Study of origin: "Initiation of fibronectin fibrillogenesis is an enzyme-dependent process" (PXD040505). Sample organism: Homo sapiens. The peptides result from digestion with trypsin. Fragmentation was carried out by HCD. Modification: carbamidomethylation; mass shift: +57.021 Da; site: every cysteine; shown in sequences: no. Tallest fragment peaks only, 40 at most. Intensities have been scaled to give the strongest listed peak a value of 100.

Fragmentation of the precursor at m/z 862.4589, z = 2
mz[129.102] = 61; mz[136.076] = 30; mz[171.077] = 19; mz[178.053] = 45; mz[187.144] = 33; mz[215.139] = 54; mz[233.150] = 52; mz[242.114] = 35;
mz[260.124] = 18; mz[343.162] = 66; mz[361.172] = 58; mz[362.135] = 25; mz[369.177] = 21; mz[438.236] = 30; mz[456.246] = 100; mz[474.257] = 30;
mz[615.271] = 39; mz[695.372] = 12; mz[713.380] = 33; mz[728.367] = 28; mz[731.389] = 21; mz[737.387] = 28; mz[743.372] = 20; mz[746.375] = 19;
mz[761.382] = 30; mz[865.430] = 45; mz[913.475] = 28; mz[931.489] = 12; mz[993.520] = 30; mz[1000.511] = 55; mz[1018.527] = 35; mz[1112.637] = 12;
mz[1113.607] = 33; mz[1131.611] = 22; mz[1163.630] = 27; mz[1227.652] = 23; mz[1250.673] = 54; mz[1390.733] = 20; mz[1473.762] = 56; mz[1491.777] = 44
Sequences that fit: {"STATISGLKPGVDYTIT": 0.99}
Molecular formula: C76H126N18O27
Mass error: -0.4 ppm
Explained intensity: 64%
Bonds covered: 10 of 16
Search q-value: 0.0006
Precursor neutral mass: 1722.903 Da
Specificity: one end was not made by the enzyme
Interpreted peaks: 136.076 -> immonium Y, 171.077 -> b2-H2O, 215.139 -> y2-H2O, 233.150 -> y2, 242.114 -> b3-H2O, 260.124 -> b3, 343.162 -> b4-H2O, 361.172 -> b4, 369.177 -> int. PGVD, 456.246 -> b5-H2O, 474.257 -> b5, 713.380 -> b8-H2O, 731.389 -> b8, 737.387 -> b15-H2O(2+), 746.375 -> b15(2+), 865.430 -> y8, 993.520 -> y9, 1112.637 -> b12, 1163.630 -> y11, 1227.652 -> b13, 1250.673 -> y12, 1390.733 -> b14, 1473.762 -> b15-H2O, 1491.777 -> b15